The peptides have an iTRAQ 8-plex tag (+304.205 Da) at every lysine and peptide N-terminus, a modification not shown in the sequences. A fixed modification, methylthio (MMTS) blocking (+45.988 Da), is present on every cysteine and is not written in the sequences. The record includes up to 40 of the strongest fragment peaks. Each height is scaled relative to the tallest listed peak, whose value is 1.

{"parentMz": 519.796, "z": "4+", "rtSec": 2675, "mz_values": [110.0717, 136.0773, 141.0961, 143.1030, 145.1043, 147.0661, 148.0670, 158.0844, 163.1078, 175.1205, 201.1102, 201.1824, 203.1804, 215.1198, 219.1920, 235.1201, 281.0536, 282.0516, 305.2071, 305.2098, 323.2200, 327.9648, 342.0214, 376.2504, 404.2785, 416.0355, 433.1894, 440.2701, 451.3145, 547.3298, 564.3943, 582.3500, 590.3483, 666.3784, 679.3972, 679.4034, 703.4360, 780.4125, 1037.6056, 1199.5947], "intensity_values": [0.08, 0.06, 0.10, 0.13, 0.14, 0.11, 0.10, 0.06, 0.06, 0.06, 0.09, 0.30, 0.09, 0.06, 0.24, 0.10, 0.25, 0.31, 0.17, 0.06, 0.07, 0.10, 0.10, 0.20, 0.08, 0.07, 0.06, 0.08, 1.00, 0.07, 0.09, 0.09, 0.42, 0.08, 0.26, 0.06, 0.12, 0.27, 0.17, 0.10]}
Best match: AVDIPHM[Oxidation]DIEALK [0.98]
Mods: oxidation on M7
Matched intensity: 34%
Bond coverage: 6 of 12
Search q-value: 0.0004
Source protein: Large ribosomal subunit protein uL1 (RPL10A, P62906)
Measured neutral mass: 2075.155 Da
Interpreted peaks: y1 = 451.3145 | b3 = 590.3483 | b1 = 376.2504 | b4 = 703.4360 | b8 = 1199.5947 | y2 = 564.3943 | Imm-H = 110.0717 | tag ion = 305.2098

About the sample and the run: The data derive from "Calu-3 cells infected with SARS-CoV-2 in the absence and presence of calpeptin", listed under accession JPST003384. The sample derives from Homo sapiens. Experimental condition: strain: Calu-3; material: cells. The protease here was trypsin. Note that the instrument was TripleTOF 5600.